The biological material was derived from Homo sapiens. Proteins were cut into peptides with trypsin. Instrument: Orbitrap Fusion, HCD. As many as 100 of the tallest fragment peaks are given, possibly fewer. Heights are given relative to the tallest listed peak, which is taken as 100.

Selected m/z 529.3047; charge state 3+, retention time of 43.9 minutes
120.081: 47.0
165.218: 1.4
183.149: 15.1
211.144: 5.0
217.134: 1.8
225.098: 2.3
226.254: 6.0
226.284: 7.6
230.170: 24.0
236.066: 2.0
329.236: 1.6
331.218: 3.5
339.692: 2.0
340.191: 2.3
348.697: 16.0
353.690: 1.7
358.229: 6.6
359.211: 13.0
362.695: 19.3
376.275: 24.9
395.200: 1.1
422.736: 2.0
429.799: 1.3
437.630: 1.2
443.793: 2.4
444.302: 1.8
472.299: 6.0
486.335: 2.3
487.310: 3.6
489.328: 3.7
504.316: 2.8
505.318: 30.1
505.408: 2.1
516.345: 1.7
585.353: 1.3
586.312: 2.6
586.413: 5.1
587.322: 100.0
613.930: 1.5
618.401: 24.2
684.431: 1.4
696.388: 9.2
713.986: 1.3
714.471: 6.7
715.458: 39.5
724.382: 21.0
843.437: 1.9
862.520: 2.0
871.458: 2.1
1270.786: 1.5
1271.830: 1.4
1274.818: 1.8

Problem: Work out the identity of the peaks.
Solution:
  376.275 y(1)
  505.318 y(2)
  618.401 y(3)
  715.458 y(4)
  358.229 y(4)++
  862.520 y(5)
  359.211 b(1)
  472.299 b(2)
  587.322 b(3)
  724.382 b(4)
  362.695 b(4)++
  871.458 b(5)
  487.310 y(2)-H2O
  353.690 b(4)-H2O++
  331.218 a(1)
  444.302 a(2)
  696.388 a(4)
  183.149 internal PL-CO
  211.144 internal PL
  120.081 imm. F
  230.170 whole tag

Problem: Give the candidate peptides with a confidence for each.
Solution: (+229.16)-ELDHFPLEK(+229.16) - 99%

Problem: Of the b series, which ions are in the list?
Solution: b1, b2, b3, b4 and b5.